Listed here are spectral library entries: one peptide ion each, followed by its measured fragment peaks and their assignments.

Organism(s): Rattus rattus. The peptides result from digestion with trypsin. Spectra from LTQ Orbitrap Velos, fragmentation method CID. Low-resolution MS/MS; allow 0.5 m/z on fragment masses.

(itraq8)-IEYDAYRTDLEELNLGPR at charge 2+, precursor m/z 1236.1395
418.43	12 b1
547.37	14 b2
607.40	13
669.53	25 y6
670.49	9 y6 M+1
710.56	7 b3
798.57	33 y7
799.63	11 y7 M+1
824.23	43 y14(2+)
825.53	57 b4
826.58	15 b4 M+1
896.57	8 b5
963.37	18 y16(2+)
1015.74	10 b14(2+)
1040.73	100 y9
1041.68	48 y9 M+1
1042.75	8
1059.69	7 b6
1155.68	13 y10
1156.63	8 y10 M+1
1205.91	11
1206.82	12
1256.74	14 y11
1257.73	8 y11 M+1
1413.79	8 b9-18
1414.74	8 b9-17
1431.74	82 b9
1432.75	51 b9 M+1
1433.74	9
1586.83	9
1628.89	10 y14-18
1629.82	18 y14-17
1630.86	9 y14-17 M+1
1646.89	38 y14
1647.91	28 y14 M+1
1648.85	9
1673.84	18 b11
1674.85	14 b11 M+1
1802.98	16 b12
1803.96	8 b12 M+1
Reliability: near certain